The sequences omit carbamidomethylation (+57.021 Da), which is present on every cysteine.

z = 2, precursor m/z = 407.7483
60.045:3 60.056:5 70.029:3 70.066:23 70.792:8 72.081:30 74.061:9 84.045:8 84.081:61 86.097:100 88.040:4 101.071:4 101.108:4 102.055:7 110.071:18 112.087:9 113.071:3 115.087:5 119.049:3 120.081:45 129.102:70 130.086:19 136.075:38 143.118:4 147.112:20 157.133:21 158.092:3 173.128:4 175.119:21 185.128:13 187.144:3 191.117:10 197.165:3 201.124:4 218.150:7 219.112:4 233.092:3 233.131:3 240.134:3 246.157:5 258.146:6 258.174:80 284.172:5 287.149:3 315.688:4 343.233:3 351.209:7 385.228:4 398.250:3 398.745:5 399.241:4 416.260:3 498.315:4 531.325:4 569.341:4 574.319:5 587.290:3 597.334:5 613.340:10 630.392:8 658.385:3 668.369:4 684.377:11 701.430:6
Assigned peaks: none made
Proposed sequence: unknown

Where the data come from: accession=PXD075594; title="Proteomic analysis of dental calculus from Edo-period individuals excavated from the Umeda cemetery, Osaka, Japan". The digestion used trypsin. Setup: Q Exactive Plus, HCD.